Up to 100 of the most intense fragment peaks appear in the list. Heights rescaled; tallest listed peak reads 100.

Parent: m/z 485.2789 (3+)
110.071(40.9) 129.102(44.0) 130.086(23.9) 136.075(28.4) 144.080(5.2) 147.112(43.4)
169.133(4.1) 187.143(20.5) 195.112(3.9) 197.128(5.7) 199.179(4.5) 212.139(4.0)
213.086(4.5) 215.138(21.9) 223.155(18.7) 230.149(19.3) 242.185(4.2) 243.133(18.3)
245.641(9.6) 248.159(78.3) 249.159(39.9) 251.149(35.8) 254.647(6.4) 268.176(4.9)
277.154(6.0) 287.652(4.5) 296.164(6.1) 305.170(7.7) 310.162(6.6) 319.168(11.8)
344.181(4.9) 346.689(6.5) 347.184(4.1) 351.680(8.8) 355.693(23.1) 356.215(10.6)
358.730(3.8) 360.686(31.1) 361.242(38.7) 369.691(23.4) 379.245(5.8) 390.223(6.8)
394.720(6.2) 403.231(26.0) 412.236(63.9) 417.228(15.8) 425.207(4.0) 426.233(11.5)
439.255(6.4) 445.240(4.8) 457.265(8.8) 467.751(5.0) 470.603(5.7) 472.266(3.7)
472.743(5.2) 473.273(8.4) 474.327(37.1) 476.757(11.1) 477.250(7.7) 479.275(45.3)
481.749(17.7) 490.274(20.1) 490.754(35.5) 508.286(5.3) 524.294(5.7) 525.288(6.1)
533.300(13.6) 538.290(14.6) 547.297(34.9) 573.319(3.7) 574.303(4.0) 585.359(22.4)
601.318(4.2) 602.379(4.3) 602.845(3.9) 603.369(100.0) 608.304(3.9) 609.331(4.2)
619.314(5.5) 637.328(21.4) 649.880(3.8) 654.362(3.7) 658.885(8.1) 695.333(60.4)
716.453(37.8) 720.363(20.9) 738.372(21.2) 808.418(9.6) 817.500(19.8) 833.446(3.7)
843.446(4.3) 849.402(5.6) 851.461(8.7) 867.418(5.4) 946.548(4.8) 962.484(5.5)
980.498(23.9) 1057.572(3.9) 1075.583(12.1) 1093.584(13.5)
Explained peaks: 147.112 y1 | 248.159 y2 | 361.242 y3 | 474.327 y4 | 603.369 y5 | 716.453 y6 | 358.730 y6 2+ | 817.500 y7 | 946.548 y8 | 1075.583 y9 | 538.290 y9 2+ | 658.885 y11 2+ | 251.149 b2 | 379.245 b3 | 508.286 b4 | 254.647 b4 2+ | 637.328 b5 | 319.168 b5 2+ | 738.372 b6 | 369.691 b6 2+ | 851.461 b7 | 426.233 b7 2+ | 980.498 b8 | 490.754 b8 2+ | 1093.584 b9 | 547.297 b9 2+ | 654.362 b11 2+ | 129.102 y1-H2O | 130.086 y1-NH3 | 230.149 y2-H2O | 585.359 y5-H2O | 1057.572 y9-H2O | 649.880 y11-H2O 2+ | 490.274 b4-H2O | 245.641 b4-H2O 2+ | 619.314 b5-H2O | 310.162 b5-H2O 2+ | 720.363 b6-H2O | 360.686 b6-H2O 2+ | 833.446 b7-H2O | 417.228 b7-H2O 2+ | 962.484 b8-H2O | 481.749 b8-H2O 2+ | 223.155 a2 | 609.331 a5 | 479.275 parent-H2O 3+ | 187.143 internal TI-CO | 197.128 internal TI-H2O | 215.138 internal TI | 242.185 internal LK | 243.133 internal IQ[+0.9840] | 344.181 internal ETI | 356.215 internal IQ[+0.9840]I | 457.265 internal TIQ[+0.9840]I | 110.071 immonium H
Rank 1: HLKEETIQ[+0.9840]IITK
Reliability: confident
PTMs: deamidation on Q8
Calculated monoisotopic mass: 1452.8188 Da
Protein: Ubiquitin carboxyl-terminal hydrolase 25 (USP25, Q9UHP3)
Observed mass: 1452.815 Da
Further peaks fit a co-eluting peptide: YLSYGSGPK [z=2] - 277.154 b2 | 445.240 y5 | 608.304 y6 | 695.333 y7 | 808.418 y8

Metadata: Biological source: Homo sapiens. Proteins were proteolysed with trypsin. Frag. method: HCD.